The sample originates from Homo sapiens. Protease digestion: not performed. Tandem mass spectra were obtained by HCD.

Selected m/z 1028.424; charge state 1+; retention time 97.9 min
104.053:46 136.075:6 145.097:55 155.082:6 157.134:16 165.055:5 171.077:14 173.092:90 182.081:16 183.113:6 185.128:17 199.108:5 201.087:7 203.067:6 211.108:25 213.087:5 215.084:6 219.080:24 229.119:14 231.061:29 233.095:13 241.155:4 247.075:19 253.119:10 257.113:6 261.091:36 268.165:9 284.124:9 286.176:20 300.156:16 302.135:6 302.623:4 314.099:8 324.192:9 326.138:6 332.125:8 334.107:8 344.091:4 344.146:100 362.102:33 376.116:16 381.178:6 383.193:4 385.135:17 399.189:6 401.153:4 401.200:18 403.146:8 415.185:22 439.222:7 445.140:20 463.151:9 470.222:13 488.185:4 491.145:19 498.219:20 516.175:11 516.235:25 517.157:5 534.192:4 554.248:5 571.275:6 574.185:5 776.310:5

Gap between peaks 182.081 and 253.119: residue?
The spacing comes out at 71.038. That corresponds to alanine (A), residue mass 71.037.

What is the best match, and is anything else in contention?
* TAIDDMEAY: very strong

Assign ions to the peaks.
imm M 104.05, imm Y 136.08, a2 145.10, b2 173.09, y1 182.08, y2 253.12, b3 286.18, int AID 300.16, int IDD 344.15, int DDM 362.10, int DME 376.12, b4-H2O 383.19, b4 401.20, int AIDD 415.19, int DDME 491.15, b5-H2O 498.22, b5 516.24, b7 776.31

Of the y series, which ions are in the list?
y1 and y2.

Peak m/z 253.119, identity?
Identity of m/z 253.119: y2 - the last 2 residues (AY), charge 1+.